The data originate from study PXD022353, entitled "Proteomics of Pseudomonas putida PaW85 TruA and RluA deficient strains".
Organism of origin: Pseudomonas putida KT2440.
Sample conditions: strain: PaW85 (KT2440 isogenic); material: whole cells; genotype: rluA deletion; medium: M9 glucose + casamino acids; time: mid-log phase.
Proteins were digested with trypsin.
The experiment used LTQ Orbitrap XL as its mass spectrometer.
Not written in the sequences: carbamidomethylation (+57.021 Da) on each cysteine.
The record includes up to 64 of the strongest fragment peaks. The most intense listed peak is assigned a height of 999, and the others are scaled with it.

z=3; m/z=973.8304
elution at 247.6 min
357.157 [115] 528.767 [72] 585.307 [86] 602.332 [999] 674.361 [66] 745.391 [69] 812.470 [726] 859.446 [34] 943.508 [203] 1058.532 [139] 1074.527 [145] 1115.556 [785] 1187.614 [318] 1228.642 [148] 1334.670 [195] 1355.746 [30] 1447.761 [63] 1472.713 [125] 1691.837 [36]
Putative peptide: AGRFELANGGTLFLDEIGDMPLPMQVK (prob. 0.99)
PTMs: none
Share of listed intensity explained: 99%
Cleavages seen: 13 of 26
Protein match: Transcriptional regulator FleQ (fleQ, Q88ET0)
Species: Pseudomonas putida
Neutral mass: 2918.469 Da
Order taken from the database: A1-L6, G9-T11, D15-E16, P21-L22, P23-K27
Marked peaks:
- 357.16: int PMQ
- 528.77: b11-H2O^2+
- 585.31: y5-NH3
- 602.33: y5
- 674.36: b6
- 745.39: b7
- 812.47: y7
- 859.45: b8
- 943.51: y8
- 1058.53: y9
- 1074.53: b11
- 1115.56: y10
- 1187.61: b12
- 1228.64: y11
- 1334.67: b13
- 1447.76: b14
- 1472.71: y13
- 1691.84: b16